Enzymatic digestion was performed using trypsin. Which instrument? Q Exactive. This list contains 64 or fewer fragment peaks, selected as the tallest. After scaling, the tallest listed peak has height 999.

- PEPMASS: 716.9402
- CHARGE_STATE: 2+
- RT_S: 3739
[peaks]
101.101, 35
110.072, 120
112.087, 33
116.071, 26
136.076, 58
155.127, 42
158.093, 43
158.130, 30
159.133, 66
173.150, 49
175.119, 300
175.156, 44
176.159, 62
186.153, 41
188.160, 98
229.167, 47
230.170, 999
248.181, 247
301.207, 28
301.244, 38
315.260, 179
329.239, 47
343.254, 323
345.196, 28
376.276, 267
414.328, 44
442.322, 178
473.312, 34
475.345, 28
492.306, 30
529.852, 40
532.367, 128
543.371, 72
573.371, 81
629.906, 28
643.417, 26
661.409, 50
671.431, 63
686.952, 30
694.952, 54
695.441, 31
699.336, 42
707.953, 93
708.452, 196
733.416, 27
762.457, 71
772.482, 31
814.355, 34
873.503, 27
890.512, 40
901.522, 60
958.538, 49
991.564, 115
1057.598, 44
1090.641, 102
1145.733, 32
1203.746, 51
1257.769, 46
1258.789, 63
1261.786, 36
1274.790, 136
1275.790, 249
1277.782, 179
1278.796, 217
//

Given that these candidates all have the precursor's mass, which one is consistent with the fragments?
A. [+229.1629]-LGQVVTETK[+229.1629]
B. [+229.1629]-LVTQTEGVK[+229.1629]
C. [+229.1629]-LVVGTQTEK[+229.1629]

Which one? B, [+229.1629]-LVTQTEGVK[+229.1629]. Count of matched b and y ions: 4 for A, 15 for B and 6 for C.

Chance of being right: 99%
Matched peaks: 230.170 intact tag; 315.260 a1; 343.254 b1; 376.276 y1; 414.328 a2; 442.322 b2; 475.345 y2; 532.367 y3; 543.371 b3; 661.409 y4; 671.431 b4; 762.457 y5; 772.482 b5; 890.512 y6; 901.522 b6; 958.538 b7; 991.564 y7; 1090.641 y8